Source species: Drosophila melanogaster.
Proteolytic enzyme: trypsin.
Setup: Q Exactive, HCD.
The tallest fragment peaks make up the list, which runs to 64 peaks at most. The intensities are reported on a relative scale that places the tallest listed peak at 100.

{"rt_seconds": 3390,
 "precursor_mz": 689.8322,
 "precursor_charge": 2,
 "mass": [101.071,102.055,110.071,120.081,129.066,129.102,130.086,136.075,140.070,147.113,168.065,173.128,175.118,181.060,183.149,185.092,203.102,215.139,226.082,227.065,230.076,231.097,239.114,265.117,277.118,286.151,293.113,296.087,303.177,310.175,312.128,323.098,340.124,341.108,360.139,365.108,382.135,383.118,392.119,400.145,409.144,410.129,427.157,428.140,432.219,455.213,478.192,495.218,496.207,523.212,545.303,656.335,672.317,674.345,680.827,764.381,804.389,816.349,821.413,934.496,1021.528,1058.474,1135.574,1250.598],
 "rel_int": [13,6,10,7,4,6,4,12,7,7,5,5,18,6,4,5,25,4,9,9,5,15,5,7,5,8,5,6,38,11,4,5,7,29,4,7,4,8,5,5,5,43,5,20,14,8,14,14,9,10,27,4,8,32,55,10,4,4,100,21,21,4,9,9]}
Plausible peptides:
* QN(deam)NSIFELEQR - firm
Calculated monoisotopic mass: 1377.6525 Da
Matched intensity: 60%
Cleavages seen: 10 of 10
What each peak is:
ion	m/z
a(1)	101.071
imm E	102.055
imm F	120.081
y(1)	175.118
b(2)-H2O	226.082
b(2)-NH3	227.065
int(N(deam)N)	230.076
int(FE)	277.118
y(2)-NH3	286.151
y(2)	303.177
b(3)-H2O	340.124
b(3)-NH3	341.108
b(4)-H2O	427.157
b(4)-NH3	428.140
y(3)	432.219
y(4)	545.303
y(5)-H2O	656.335
y(5)	674.345
precursor-H2O²⁺	680.827
y(6)-NH3	804.389
b(7)-H2O	816.349
y(6)	821.413
y(7)	934.496
y(8)	1021.528
b(9)-H2O	1058.474
y(9)	1135.574
y(10)	1250.598